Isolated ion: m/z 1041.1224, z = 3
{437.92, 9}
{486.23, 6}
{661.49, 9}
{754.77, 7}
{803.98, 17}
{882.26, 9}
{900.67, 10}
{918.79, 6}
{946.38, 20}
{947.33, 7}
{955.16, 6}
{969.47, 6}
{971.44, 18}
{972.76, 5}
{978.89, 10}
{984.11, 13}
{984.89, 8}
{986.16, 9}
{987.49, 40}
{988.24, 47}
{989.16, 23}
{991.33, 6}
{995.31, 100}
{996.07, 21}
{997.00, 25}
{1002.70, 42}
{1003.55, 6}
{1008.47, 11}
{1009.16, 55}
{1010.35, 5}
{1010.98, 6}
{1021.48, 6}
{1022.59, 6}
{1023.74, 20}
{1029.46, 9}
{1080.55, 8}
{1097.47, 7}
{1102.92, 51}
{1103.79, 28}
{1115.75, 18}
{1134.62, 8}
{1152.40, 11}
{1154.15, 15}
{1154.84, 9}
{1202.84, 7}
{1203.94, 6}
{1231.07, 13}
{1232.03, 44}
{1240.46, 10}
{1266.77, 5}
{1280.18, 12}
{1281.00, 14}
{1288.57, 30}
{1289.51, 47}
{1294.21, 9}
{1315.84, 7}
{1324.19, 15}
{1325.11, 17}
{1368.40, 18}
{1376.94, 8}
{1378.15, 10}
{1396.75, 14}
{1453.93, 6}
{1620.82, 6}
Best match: N(+0.98)GASGSANGTVSQPSAQGSFTELPSHN(+0.98)PS(+79.97)PR
Confidence: 0.35
Not ruled out: NGASGSAN(+0.98)GTVSQPSAQGSFTELPSHN(+0.98)PS(+79.97)PR, 0.30; N(+0.98)GASGSANGTVSQPSAQ(+0.98)GSFTELPSHNPS(+79.97)PR, 0.05; NGASGSAN(+0.98)GTVSQPSAQ(+0.98)GSFTELPSHNPS(+79.97)PR, 0.05; another sequence or form, 0.25
The doubt is over which residue is modified.
Protein's organism: Arabidopsis thaliana
Peak identities, assuming the first:
* 803.98 = y14++
* 995.31 = y18++
* 1102.92 = y20++ +SQ
* 1152.40 = y21++ +V
* 1202.84 = y22++ +T
* 1232.03 = y23++ +G
* 1288.57 = y24++ +N
* 1324.19 = y25++ +A
* 984.11 = y29+++
* 1002.70 = y30+++ +G
* 987.49 = y9-H3PO4+
* 754.77 = y14-H3PO4++
* 1154.15 = y22-H3PO4++
* 1376.94 = b29-H3PO4++
* 1008.47 = parent-H3PO4+++

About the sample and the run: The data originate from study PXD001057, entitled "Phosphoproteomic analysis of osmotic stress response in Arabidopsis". Species: Arabidopsis thaliana. The sample: strain: Columbia-0; genotype: wild type; time: 10 d growth, 5 min treatment; medium: modified Murashige and Skoog liquid medium with 1% sucrose; extract: soluble fraction, phosphopeptides enriched by TiO2; fraction: SCX fraction 6. Instrument for these spectra: LTQ Orbitrap. Fragment masses are of low resolution, good to about 0.5 m/z.